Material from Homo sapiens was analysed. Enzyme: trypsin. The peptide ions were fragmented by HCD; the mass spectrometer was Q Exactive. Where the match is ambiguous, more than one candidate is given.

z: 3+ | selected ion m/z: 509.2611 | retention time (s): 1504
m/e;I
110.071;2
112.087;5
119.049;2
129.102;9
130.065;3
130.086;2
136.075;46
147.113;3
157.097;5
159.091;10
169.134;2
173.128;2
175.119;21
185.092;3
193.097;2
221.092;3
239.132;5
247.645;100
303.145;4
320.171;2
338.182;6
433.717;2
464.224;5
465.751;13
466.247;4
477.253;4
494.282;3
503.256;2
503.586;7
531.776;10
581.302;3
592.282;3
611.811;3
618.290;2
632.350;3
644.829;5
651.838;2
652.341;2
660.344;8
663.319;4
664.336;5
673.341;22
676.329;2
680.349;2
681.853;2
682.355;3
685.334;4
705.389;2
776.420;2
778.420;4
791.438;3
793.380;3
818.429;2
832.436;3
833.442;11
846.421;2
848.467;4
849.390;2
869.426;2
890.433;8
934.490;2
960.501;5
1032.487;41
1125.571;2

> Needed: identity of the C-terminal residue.
Arginine, symbol R.

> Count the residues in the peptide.
12 residues long.

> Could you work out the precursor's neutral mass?
(m/z − 1.00728) × 3 = 1524.761 Da.

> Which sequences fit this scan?
1. YGSRPVWADYRR: very strong

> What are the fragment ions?
175.119: y1+; 494.282: y3+; 247.645: y3++; 680.349: y5+; 433.717: y6++; 531.776: y8++; 681.853: y11++; 221.092: b2+; 464.224: b4+; 660.344: b6+; 846.421: b7+; 1032.487: b9+; 676.329: b11++; 477.253: y3-NH3+; 239.132: y3-NH3++; 592.282: y4-NH3+; 663.319: y5-NH3+; 644.829: y10-NH3++; 673.341: y11-NH3++; 193.097: a2+; 632.350: a6+; 818.429: a7+; 503.256: prec-H2O+++; 503.586: prec-NH3+++; 320.171: int YR; 112.087: immonium R-NH3; 136.075: immonium Y; 159.091: immonium W; 682.355: y11++ isotope

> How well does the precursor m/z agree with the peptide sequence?
Calculated m/z 509.2601 implies an error of +1.9 ppm.

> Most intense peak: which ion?
The peak at m/z 247.645 belongs to y3++, i.e. the last 3 residues (YRR), charge 2+.

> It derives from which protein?
Small ribosomal subunit protein mS40 (MRPS18B, Q9Y676), residues 68 to 79.